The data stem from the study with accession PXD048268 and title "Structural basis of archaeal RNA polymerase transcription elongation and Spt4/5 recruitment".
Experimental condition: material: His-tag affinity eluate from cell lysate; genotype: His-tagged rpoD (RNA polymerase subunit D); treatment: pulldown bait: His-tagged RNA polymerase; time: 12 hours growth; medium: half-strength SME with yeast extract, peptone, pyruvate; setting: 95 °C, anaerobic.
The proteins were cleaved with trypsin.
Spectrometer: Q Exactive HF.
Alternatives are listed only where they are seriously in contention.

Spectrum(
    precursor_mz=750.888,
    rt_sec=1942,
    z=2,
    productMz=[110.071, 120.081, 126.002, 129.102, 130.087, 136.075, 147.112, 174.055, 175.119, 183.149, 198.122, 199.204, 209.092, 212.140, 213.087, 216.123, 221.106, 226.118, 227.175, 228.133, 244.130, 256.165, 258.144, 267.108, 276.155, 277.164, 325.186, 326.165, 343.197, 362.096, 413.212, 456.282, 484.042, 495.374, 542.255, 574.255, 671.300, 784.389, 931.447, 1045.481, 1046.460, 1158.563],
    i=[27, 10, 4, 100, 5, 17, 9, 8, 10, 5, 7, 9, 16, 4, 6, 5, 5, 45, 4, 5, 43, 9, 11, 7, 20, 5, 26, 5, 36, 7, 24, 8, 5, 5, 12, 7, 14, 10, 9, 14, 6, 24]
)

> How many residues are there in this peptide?
12 residues long.

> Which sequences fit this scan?
DKVLNFIEEHEK (prob. 99%)

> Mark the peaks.
110.071 imm(H)
120.081 imm(F)
129.102 y1-H2O
130.087 y1-NH3
147.112 y1
226.118 b2-H2O
228.133 internal LN
244.130 b2
258.144 y2-H2O
267.108 internal EH
276.155 y2
325.186 b3-H2O
326.165 b3-NH3
343.197 b3
413.212 y3
456.282 b4
542.255 y4
671.300 y5
784.389 y6
931.447 y7
1045.481 y8
1158.563 y9

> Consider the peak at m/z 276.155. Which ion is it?
The identity of the m/z 276.155 peak is y2: the last 2 residues (EK), charge 1+.

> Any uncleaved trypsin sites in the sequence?
The sequence shows 1: after K2.

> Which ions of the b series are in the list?
b2, b3 and b4.

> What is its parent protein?
Serine hydroxymethyltransferase (glyA, Q8U039), residues 8 to 19.